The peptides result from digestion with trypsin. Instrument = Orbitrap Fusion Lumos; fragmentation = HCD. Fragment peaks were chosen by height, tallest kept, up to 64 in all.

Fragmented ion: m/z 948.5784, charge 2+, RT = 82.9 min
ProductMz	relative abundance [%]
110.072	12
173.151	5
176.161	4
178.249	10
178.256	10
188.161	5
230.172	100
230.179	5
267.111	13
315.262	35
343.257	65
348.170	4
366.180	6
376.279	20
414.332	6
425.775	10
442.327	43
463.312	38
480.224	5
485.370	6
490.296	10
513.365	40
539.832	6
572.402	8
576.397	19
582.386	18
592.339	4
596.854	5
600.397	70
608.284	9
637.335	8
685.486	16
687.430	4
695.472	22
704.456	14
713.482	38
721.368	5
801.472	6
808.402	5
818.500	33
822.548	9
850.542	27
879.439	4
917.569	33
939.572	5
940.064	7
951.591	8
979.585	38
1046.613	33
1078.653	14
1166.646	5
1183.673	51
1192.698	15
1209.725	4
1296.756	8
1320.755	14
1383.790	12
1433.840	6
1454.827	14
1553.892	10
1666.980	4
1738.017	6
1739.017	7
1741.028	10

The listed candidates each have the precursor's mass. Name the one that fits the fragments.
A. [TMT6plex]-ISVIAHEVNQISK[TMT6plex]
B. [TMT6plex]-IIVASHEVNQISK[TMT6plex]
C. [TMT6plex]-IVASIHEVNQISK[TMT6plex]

Answer: C

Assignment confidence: confident
Assigned peaks: Imm-H = 110.072; intact tag = 230.172; int. HE = 267.111; a1+ = 315.262; b1+ = 343.257; int. HEV-H2O = 348.170; int. HEV = 366.180; y1+ = 376.279; a2+ = 414.332; b6++ = 425.775; b2+ = 442.327; y2+ = 463.312; int. HEVN = 480.224; a3+ = 485.370; b7++ = 490.296; b3+ = 513.365; b8++ = 539.832; a4+ = 572.402; y3+ = 576.397; b4-H2O+ = 582.386; y8++ = 592.339; b9++ = 596.854; b4+ = 600.397; a5+ = 685.486; y4-NH3+ = 687.430; b5-H2O+ = 695.472; y4+ = 704.456; b5+ = 713.482; y5-NH3+ = 801.472; y5+ = 818.500; a6+ = 822.548; b6+ = 850.542; y6+ = 917.569; prec-H2O++ = 939.572; prec-NH3++ = 940.064; a7+ = 951.591; b7+ = 979.585; y7+ = 1046.613; b8+ = 1078.653; y8-NH3+ = 1166.646; y8+ = 1183.673; b9+ = 1192.698; y9+ = 1296.756; b10+ = 1320.755; y10+ = 1383.790; b11+ = 1433.840; y11+ = 1454.827; y12+ = 1553.892